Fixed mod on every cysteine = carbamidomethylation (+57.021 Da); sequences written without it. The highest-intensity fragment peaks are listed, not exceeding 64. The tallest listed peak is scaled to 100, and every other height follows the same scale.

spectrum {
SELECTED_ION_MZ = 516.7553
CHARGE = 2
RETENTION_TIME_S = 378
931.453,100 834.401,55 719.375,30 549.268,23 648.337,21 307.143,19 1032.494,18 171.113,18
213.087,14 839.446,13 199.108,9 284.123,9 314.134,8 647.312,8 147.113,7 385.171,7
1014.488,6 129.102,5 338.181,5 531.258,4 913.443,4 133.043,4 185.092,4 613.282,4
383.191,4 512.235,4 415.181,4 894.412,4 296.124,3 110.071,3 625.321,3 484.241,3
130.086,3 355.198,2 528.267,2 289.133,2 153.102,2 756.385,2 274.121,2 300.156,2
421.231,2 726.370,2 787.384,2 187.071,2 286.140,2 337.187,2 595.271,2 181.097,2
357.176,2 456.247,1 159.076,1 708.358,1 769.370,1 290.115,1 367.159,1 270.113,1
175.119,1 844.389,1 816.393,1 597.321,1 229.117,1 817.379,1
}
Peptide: TPDAVELCK
Match confidence: high, 99%
Error: +0.3 ppm
Bond coverage: 8 of 8
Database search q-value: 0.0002
Measured neutral mass: 1031.496 Da
Identified fragments: 931.45 y8, 834.40 y7, 719.38 y6, 549.27 y4, 648.34 y5, 307.14 y2, 1032.49 parent, 171.11 a2, 213.09 internal-PD, 199.11 b2, 284.12 internal-PDA, 314.13 b3, 147.11 y1, 385.17 b4, 129.10 y1-18, 531.26 y4-18, 913.44 y8-18, 133.04 imm C(cam), 185.09 internal-PD-28, 613.28 b6, 383.19 internal-PDAV, 512.24 internal-PDAVE, 415.18 internal-DAVE, 296.12 b3-18, 625.32 internal-PDAVEL, 484.24 b5, 130.09 y1-17, 289.13 y2-18, 274.12 internal-LC, 300.16 internal-AVE, 726.37 b7, 187.07 internal-DA, 286.14 a3, 595.27 b6-18, 181.10 b2-18, 357.18 a4, 456.25 a5, 159.08 internal-DA-28, 708.36 b7-18, 290.12 y2-17, 367.16 b4-18, 816.39 y7-18, 229.12 internal-VE, 817.38 y7-17

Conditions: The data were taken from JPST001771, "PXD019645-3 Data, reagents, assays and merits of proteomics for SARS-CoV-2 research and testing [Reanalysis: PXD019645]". Sample conditions: material: cells. The proteins underwent trypsin digestion. Data acquired on Orbitrap Fusion Lumos.